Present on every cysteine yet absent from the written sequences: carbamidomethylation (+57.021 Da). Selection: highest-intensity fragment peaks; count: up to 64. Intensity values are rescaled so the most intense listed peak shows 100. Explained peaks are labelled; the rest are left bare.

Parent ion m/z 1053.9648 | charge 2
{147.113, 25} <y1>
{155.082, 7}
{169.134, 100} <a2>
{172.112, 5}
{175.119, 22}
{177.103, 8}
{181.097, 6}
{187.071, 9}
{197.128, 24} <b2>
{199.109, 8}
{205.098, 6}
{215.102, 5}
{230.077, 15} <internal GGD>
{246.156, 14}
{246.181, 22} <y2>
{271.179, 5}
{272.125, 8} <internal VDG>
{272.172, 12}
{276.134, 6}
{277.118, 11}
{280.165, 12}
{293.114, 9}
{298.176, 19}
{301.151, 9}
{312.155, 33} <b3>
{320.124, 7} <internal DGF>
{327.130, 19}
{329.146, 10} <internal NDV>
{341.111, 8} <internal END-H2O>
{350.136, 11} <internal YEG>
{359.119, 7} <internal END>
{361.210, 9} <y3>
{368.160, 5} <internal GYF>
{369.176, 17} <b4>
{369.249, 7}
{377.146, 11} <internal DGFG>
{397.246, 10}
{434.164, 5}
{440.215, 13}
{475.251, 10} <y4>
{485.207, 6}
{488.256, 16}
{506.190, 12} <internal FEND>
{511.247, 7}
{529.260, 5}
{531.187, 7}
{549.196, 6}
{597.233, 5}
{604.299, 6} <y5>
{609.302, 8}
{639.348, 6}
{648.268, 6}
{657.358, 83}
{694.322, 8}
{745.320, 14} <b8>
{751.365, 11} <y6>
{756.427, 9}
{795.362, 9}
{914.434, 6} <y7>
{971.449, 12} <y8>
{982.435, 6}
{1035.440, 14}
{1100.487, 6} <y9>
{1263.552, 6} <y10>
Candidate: PVDGFGGDVYEGYFENDVK - 0.99
Modified residues: none
Chemical formula: C96H131N21O33
Share of listed intensity explained: 48%
Backbone bonds with an ion: 14 of 18
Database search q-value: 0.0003
Organism: Chlamydomonas reinhardtii
Precursor neutral mass: 2105.915 Da

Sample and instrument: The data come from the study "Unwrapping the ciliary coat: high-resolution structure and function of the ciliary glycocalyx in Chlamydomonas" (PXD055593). The sample is from Chlamydomonas reinhardtii. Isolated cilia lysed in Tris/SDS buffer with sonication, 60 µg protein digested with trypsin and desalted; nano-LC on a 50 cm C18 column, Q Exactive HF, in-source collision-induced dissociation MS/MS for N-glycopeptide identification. Recorded for this sample: strain: M32; genotype: wild type; material: isolated cilia. Protein cleavage by trypsin. The instrument was Q Exactive HF, and the fragmentation method was HCD.